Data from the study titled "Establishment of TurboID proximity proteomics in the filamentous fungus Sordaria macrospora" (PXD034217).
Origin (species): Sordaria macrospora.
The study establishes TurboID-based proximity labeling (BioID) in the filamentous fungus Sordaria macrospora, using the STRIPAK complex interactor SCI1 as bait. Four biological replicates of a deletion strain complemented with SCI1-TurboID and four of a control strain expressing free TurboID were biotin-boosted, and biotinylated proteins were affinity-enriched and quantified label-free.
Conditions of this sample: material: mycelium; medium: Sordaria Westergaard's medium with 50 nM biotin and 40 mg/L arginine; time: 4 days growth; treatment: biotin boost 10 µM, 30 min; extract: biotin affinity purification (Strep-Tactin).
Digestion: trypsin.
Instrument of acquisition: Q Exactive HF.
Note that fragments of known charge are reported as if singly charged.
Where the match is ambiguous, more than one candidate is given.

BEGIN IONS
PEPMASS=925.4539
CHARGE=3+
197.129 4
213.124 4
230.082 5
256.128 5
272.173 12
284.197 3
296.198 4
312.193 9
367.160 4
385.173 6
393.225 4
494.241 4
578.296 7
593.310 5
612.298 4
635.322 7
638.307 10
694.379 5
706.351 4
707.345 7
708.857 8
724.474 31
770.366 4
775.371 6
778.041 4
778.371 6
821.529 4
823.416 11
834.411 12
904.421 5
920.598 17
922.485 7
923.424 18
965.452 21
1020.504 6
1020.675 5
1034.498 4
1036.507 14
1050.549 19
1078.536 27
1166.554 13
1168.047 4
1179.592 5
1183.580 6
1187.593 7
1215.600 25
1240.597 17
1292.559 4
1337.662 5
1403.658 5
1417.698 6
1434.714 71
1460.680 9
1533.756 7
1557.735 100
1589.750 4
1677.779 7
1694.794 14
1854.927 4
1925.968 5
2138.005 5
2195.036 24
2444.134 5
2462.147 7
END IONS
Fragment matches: 393.225 y3, 593.310 y5, 707.345 y6, 923.424 y8, 1036.507 y9, 1183.580 y10, 1240.597 y11, 1403.658 y12, 1460.680 y13, 1557.735 y14, 1694.794 y15, 284.197 b3, 1034.498 b19^2+, 1166.554 y10-NH3, 770.366 y14-H2O^2+, 1677.779 y15-NH3, 635.322 int(PGYGFL)
Leading candidate: IAVE[Methyl]HGAQM[Oxidation]IHPGYGFLSENAEFAR
Match confidence: moderate
Observed mass: 2773.340 Da